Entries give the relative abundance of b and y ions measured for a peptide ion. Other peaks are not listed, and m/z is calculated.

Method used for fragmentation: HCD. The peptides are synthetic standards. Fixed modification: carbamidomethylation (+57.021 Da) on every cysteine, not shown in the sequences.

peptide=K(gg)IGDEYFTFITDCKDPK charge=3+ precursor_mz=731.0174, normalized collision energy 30
147.113	10	y1
244.166	100	y2
356.229	11	b2
359.193	2	y3
413.251	2	b3
528.278	3	b4
534.753	3	b8²⁺
562.276	1	y9²⁺
612.800	2	y10²⁺
647.318	5	y5
657.320	6	b5
664.830	2	b10²⁺
686.334	1	y11²⁺
762.345	6	y6
767.866	2	y12²⁺
820.384	15	b6
832.387	1	y13²⁺
863.393	21	y7
889.901	1	y14²⁺
918.411	17	y15²⁺
967.452	9	b7
974.443	14	b15²⁺
974.953	17	y16²⁺
976.477	12	y8
1068.500	6	b8
1123.545	8	y9
1215.568	5	b9
1224.593	6	y10
1328.652	3	b10
1371.661	2	y11

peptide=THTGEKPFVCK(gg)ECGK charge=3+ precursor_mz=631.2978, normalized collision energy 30
147.113	4	y1
204.134	5	y2
239.114	82	b2
340.162	12	b3
364.165	8	y3
448.192	4	y6²⁺
449.725	3	b8²⁺
493.208	6	y4
526.226	3	b5
619.786	10	y9²⁺
654.321	5	b6
683.834	8	y10²⁺
735.345	7	y5
764.864	4	b12²⁺
776.866	23	y12²⁺
827.390	100	y13²⁺
873.390	4	b14²⁺
895.376	23	y6
994.444	11	y7
1141.513	5	y8
1238.566	22	y9

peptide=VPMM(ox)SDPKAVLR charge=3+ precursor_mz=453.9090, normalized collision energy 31
175.119	5	y1
197.128	3	b2
288.203	2	y2
293.705	6	y5²⁺
328.169	1	b3
342.232	100	y6²⁺
387.271	5	y3
458.309	41	y4
475.204	2	b4
516.779	5	y9²⁺
582.299	9	y10²⁺
586.404	17	y5
630.826	14	y11²⁺
677.263	18	b6
683.456	8	y6
885.515	2	y8

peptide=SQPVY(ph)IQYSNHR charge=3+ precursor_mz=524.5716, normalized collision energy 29
175.119	7	y1
216.098	33	b2
312.178	3	y2
338.662	1	y5²⁺
426.221	5	y3
513.253	15	y4
580.748	11	y8²⁺
630.282	8	y9²⁺
655.249	1	b5
676.316	19	y5
678.808	100	y10²⁺
804.375	15	y6
917.459	10	y7
1160.488	13	y8
1259.557	2	y9

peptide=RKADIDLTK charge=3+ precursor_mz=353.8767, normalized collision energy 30
143.105	3	b2²⁺
147.113	51	y1
178.624	5	b3²⁺
236.137	61	b4²⁺
248.160	67	y2
285.203	12	b2
292.679	9	b5²⁺
350.193	63	b6²⁺
356.240	17	b3
361.245	30	y3
406.735	9	b7²⁺
471.267	100	b4
476.271	62	y4
584.352	12	b5
589.356	13	y5
699.378	85	b6
704.383	6	y6
812.462	11	b7

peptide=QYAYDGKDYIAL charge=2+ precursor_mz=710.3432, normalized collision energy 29
132.102	56	y1
203.139	100	y2
292.129	44	b2
316.223	5	y3
363.166	41	b3
471.204	4	b8²⁺
526.230	3	b4
552.735	5	b9²⁺
609.277	3	b10²⁺
641.257	4	b5
644.796	9	b11²⁺
779.430	26	y7
826.373	3	b7
894.457	23	y8
1057.520	26	y9
1104.463	19	b9
1128.557	39	y10
1217.547	13	b10
1288.584	4	b11
1291.620	3	y11

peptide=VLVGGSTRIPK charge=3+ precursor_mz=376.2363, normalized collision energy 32
147.113	7	y1
213.160	22	b2
244.166	16	y2
351.219	4	y6²⁺
379.730	7	y7²⁺
408.240	22	y8²⁺
457.775	7	y9²⁺
614.398	6	y5
701.430	5	y6
758.452	21	y7
815.473	100	y8
914.542	4	y9

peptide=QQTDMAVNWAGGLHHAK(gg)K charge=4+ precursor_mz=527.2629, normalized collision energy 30
147.113	22	y1
257.124	6	b2
299.177	8	y4²⁺
358.172	4	b3
367.706	7	y5²⁺
389.251	10	y2
424.248	10	y6²⁺
452.759	11	y7²⁺
460.288	12	y3
473.199	9	b4
481.270	100	y8²⁺
516.789	90	y9²⁺
597.347	22	y4
604.240	20	b5
609.828	61	y10²⁺
666.850	69	y11²⁺
675.277	47	b6
716.384	9	y12²⁺
734.406	24	y5
774.345	6	b7
817.423	11	y14²⁺
888.388	12	b8
961.533	22	y8
1032.570	18	y9

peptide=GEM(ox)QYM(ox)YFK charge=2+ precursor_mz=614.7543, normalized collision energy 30
147.113	52	y1
187.071	48	b2
294.181	46	y2
334.107	29	b3
448.205	4	y6²⁺
457.245	49	y3
462.165	8	b4
521.722	59	y7²⁺
604.280	53	y4
625.229	7	b5
767.343	100	y5
772.264	5	b6
895.402	68	y6
935.327	3	b7
1042.437	39	y7

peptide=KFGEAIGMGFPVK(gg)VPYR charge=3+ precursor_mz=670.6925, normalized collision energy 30
175.119	5	y1
276.171	1	b2
352.192	1	b7²⁺
388.724	4	y5²⁺
417.713	1	b8²⁺
435.235	32	y3
438.259	3	y6²⁺
446.223	2	b9²⁺
462.235	2	b4
486.785	100	y7²⁺
519.758	1	b10²⁺
533.272	4	b5
534.303	22	y4
560.319	6	y8²⁺
646.356	8	b6
682.861	1	y11²⁺
703.377	15	b7
738.887	2	b13²⁺
739.403	5	y12²⁺
776.441	36	y5
834.418	7	b8
875.510	17	y6
891.439	39	b9
972.562	71	y7
1038.508	31	b10
1119.631	2	y8
1176.652	4	y9
1234.629	3	b12
1364.714	1	y11

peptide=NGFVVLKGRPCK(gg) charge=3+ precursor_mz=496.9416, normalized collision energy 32
131.081	6	y1²⁺
172.072	36	b2
261.156	23	y1
319.140	64	b3
337.674	7	y4²⁺
418.208	11	b4
430.232	41	y6²⁺
486.774	43	y7²⁺
517.277	9	b5
518.239	22	y3
536.308	37	y8²⁺
585.842	65	y9²⁺
659.377	78	y10²⁺
674.340	62	y4
687.887	100	y11²⁺
731.362	100	y5
859.457	78	y6
972.541	47	y7
1071.609	17	y8

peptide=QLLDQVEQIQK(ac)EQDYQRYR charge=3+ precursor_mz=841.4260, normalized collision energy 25
175.119	2	y1
242.150	24	b2
355.234	12	b3
393.206	5	y5²⁺
470.261	10	b4
514.749	4	y7²⁺
579.270	6	y8²⁺
598.320	1	b5
664.323	6	y9²⁺
697.388	1	b6
728.352	20	y10²⁺
784.894	16	y11²⁺
785.405	18	y5
826.430	1	b7
848.924	30	y12²⁺
913.445	100	y13²⁺
954.489	3	b8
962.979	61	y14²⁺
1027.009	40	y15²⁺
1028.491	2	y7
1084.522	69	y16²⁺
1141.064	79	y17²⁺
1197.606	6	y18²⁺

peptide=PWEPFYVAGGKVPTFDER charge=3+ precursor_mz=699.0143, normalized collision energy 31
175.119	17	y1
284.139	77	b2
304.162	52	y2
382.682	12	y6²⁺
413.182	55	b3
419.188	3	y3
432.217	2	y7²⁺
510.235	3	b4
553.285	3	y10²⁺
566.257	2	y4
588.804	10	y11²⁺
638.338	5	y12²⁺
657.303	7	b5
666.343	6	b12²⁺
719.870	8	y13²⁺
764.357	100	y6
793.404	5	y14²⁺
841.930	85	y15²⁺
863.426	25	y7
896.441	3	b16²⁺
906.452	34	y16²⁺
990.472	5	b8
991.521	7	y8
999.491	16	y17²⁺
1048.542	13	y9
1105.564	24	y10
1176.601	24	y11
1275.669	7	y12